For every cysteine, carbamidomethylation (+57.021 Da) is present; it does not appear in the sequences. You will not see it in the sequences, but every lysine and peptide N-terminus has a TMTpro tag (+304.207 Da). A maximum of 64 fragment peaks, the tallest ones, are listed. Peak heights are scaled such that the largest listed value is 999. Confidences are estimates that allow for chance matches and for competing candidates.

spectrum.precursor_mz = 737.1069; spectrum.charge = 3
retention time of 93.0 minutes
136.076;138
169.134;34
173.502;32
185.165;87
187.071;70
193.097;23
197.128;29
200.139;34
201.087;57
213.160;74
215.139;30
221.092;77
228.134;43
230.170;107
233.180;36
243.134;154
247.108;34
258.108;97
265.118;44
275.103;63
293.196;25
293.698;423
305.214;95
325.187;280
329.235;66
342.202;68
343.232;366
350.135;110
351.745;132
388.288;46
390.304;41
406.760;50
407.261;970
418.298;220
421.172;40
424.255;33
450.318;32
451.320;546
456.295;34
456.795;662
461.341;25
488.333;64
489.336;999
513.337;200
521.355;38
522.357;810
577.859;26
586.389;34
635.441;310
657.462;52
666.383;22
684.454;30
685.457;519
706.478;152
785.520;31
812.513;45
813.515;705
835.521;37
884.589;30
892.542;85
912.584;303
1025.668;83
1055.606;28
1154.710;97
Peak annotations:
m/z 136.08: imm. Y
m/z 169.13: internal-PV-CO
m/z 185.17: internal-VL-CO
m/z 187.07: internal-GE
m/z 193.10: internal-YG-CO
m/z 197.13: internal-PV
m/z 200.14: internal-VQ-CO
m/z 201.09: internal-EA
m/z 213.16: internal-VL
m/z 215.14: internal-LE-CO
m/z 221.09: internal-YG
m/z 228.13: internal-VQ
m/z 243.13: internal-LE
m/z 258.11: internal-GEA
m/z 305.21: cleaved tag
m/z 325.19: internal-PVQ
m/z 342.20: internal-VLE
m/z 350.14: internal-EYG
m/z 390.30: a1
m/z 418.30: b1
m/z 421.17: internal-YGEA
m/z 424.26: internal-PVQV
m/z 451.32: y1
m/z 461.34: a2
m/z 489.34: b2
m/z 522.36: y2
m/z 586.39: b3
m/z 635.44: y3
m/z 657.46: a4
m/z 666.38: internal-PVQVLE
m/z 685.46: b4
m/z 706.48: y4
m/z 785.52: a5
m/z 813.52: b5
m/z 835.52: y5
m/z 884.59: a6
m/z 892.54: y6
m/z 912.58: b6
m/z 1025.67: b7
m/z 1055.61: y7
m/z 1154.71: b8
Proposed sequence: LAPVQVLEYGEAIAK
How sure: 99%
PTMs: only the fixed ones; Explained intensity: 66%; Bonds covered: 14 of 14; Residues the ladder does not order: none

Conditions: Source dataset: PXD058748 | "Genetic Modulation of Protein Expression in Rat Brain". Sample species: Rattus norvegicus. Recorded for this sample: material: whole brain. The peptides result from digestion with trypsin. Instrument: Orbitrap Fusion (fragmentation by HCD).